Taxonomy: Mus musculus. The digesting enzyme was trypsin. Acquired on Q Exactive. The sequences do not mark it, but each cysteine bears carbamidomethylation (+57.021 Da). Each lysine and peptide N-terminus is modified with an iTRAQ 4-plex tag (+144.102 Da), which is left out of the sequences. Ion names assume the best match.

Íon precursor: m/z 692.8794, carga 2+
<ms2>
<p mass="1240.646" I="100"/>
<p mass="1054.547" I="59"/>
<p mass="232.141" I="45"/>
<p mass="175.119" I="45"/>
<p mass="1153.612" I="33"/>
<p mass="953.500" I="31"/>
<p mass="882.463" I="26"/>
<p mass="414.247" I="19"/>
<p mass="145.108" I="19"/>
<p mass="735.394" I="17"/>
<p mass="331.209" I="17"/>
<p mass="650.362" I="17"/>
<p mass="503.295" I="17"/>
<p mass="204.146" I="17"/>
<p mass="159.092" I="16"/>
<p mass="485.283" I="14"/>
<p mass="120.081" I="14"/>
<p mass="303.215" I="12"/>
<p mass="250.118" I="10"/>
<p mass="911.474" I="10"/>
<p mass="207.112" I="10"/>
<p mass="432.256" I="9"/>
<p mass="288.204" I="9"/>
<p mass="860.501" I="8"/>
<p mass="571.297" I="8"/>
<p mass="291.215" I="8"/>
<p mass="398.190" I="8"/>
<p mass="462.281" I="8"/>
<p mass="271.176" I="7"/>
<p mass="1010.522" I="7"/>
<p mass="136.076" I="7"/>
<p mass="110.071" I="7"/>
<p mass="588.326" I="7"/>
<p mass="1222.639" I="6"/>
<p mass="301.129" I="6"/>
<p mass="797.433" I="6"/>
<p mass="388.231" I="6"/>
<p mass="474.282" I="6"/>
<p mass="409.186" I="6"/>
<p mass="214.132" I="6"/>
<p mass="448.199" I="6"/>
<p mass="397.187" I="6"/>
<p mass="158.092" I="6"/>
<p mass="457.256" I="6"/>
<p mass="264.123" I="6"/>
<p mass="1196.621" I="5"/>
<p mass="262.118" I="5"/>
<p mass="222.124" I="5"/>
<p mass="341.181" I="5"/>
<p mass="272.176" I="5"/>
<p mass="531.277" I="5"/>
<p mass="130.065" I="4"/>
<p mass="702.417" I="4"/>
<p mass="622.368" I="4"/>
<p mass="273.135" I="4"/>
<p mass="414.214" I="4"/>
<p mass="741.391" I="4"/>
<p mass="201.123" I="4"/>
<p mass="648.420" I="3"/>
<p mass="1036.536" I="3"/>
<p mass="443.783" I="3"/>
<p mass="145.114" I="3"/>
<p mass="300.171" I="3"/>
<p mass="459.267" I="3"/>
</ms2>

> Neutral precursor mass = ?
1383.744 Da, from (m/z − 1.00728) × 2.

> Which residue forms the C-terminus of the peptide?
Arginine, R.

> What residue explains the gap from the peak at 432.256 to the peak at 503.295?
Between the peaks lies a gap of 71.039, matching alanine (A), for which the residue mass is 71.037.

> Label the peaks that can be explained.
  175.119 y1 +R
  288.204 y2 +L
  474.282 y3 +W
  588.326 y4 +N
  735.394 y5 +F
  882.463 y6 +F
  953.500 y7 +A
  1054.547 y8 +T
  1153.612 y9 +V
  232.141 b1 +S
  331.209 b2 +V
  432.256 b3 +T
  503.295 b4 +A
  650.362 b5 +F
  797.433 b6 +F
  911.474 b7 +N
  158.092 y1-NH3
  271.176 y2-NH3
  457.256 y3-NH3
  571.297 y4-NH3
  1036.536 y8-H2O
  414.247 b3-H2O
  485.283 b4-H2O
  204.146 a1
  303.215 a2
  622.368 a5
  201.123 internal-VT
  262.118 internal-FN
  272.176 internal-WL-CO
  273.135 internal-NW-CO
  300.171 internal-WL
  301.129 internal-NW
  409.186 internal-FFN
  414.214 internal-NWL
  448.199 internal-FNW
  120.081 immonium F
  159.092 immonium W
  145.108 cleaved tag

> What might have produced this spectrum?
SVTAFFNWLR - 0.99

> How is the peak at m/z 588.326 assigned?
That's y4 at m/z 588.326, in other words the last 4 residues (NWLR), charge 1+.

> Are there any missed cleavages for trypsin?
None were missed.

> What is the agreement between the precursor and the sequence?
Expected m/z 692.8783; deviation +1.5 ppm.